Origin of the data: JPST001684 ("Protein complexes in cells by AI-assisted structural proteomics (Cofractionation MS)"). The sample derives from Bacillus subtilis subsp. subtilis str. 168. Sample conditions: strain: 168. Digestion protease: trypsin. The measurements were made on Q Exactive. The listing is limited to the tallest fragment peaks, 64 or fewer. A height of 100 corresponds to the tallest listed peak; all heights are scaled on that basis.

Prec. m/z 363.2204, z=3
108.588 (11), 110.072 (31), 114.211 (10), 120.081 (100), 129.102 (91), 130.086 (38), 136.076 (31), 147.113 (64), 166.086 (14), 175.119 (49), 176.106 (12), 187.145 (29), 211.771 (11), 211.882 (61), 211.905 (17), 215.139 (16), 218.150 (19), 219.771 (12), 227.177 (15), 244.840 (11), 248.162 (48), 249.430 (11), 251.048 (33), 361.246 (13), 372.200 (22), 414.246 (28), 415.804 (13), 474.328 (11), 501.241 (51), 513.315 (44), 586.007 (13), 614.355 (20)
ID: RSQELLITK
Confidence in the match: very strong, 99%
Modified residues: none
Monoisotopic mass: 1086.6397 Da
Bond coverage: 6 of 8
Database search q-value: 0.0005
Observed mass: 1086.639 Da
Fragment matches:
108.588 11 unknown
110.072 31 unknown
114.211 10 unknown
120.081 100 unknown
129.102 91 y1-H2O+
130.086 38 y1-NH3+
136.076 31 unknown
147.113 64 y1+
166.086 14 unknown
175.119 49 unknown
176.106 12 unknown
187.145 29 unknown
211.771 11 unknown
211.882 61 unknown
211.905 17 unknown
215.139 16 unknown
218.150 19 unknown
219.771 12 unknown
227.177 15 unknown
244.840 11 unknown
248.162 48 y2+
249.430 11 unknown
251.048 33 unknown
361.246 13 y3+
372.200 22 b3+
414.246 28 y7-NH3++
415.804 13 unknown
474.328 11 y4+
501.241 51 b4+
513.315 44 unknown
586.007 13 unknown
614.355 20 unknown